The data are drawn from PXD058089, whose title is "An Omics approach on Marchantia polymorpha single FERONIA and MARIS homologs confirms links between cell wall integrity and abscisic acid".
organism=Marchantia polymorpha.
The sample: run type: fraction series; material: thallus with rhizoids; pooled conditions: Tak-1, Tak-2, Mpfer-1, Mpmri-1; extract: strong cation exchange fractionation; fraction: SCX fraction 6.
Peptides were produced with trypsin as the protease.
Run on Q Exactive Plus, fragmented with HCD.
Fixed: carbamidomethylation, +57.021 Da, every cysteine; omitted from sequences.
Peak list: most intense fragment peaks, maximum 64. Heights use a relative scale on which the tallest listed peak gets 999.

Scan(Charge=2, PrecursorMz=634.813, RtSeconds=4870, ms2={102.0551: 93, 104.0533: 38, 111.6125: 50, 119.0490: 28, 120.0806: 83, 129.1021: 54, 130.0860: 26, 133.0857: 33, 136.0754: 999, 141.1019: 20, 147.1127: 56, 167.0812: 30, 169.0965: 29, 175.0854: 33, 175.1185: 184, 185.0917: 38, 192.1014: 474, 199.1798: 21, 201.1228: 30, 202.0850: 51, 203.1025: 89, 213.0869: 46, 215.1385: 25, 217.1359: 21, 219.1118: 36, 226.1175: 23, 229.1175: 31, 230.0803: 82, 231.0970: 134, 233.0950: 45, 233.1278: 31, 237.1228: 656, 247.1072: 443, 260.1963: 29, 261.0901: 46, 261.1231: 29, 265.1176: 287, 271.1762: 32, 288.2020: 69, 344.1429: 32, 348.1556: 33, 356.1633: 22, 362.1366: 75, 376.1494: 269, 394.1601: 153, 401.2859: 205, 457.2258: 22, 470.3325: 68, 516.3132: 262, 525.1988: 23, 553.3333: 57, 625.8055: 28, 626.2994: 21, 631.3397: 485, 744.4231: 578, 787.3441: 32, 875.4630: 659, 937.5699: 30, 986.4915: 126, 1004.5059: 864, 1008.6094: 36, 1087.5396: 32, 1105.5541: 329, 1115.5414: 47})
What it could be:
* YTEMLDDIIR (99%)
Formula: C55H89N13O19S
Calculated mass: 1267.6118 Da
Matched intensity: 82%
Bond coverage: 9 of 9
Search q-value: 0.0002
Peak labels:
175.1185,y1
288.2020,y2
401.2859,y3
516.3132,y4
631.3397,y5
744.4231,y6
875.4630,y7
1004.5059,y8
1105.5541,y9
265.1176,b2
394.1601,b3
525.1988,b4
271.1762,y2-NH3
986.4915,y8-H2O
1087.5396,y9-H2O
247.1072,b2-H2O
376.1494,b3-H2O
237.1228,a2
625.8055,parent-H2O(2+)
626.2994,parent-NH3(2+)
201.1228,internal LD-CO
203.1025,internal TE-CO
213.0869,internal TE-H2O
229.1175,internal LD
231.0970,internal TE
233.0950,internal EM-CO
261.0901,internal EM
344.1429,internal LDD
362.1366,internal TEM
457.2258,internal LDDI
102.0551,imm(E)
104.0533,imm(M)
136.0754,imm(Y)